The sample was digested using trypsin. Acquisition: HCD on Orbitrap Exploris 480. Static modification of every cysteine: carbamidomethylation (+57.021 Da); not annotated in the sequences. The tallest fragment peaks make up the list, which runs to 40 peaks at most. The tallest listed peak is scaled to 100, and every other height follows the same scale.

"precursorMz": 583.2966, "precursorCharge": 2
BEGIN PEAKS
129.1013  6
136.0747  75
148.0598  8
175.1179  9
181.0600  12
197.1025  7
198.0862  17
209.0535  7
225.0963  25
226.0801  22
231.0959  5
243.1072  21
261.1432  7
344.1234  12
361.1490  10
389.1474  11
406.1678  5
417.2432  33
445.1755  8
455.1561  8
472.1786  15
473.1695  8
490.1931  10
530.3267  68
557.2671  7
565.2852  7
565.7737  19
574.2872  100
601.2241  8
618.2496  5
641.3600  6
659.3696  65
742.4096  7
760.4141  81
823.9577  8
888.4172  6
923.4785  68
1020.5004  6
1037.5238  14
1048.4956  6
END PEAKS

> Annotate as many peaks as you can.
148.0598 -> y_1 +E, 261.1432 -> y_2 +I, 417.2432 -> y_3 +R, 530.3267 -> y_4 +I, 659.3696 -> y_5 +E, 760.4141 -> y_6 +T, 923.4785 -> y_7 +Y, 1037.5238 -> y_8 +N, 243.1072 -> b_2 +QN, 406.1678 -> b_3 +Y, 641.3600 -> y_5-H2O, 742.4096 -> y_6-H2O, 1020.5004 -> y_8-NH3, 225.0963 -> b_2-H2O, 226.0801 -> b_2-NH3, 389.1474 -> b_3-NH3, 490.1931 -> b_4-NH3, 618.2496 -> b_5-H2O, 888.4172 -> b_7-NH3, 574.2872 -> p-H2O++, 231.0959 -> internal-TE, 136.0747 -> imm. Y

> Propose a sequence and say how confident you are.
{"QNYTEIRIE": "99%"}

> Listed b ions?
b2 and b3.

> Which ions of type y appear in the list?
y1, y2, y3, y4, y5, y6, y7 and y8.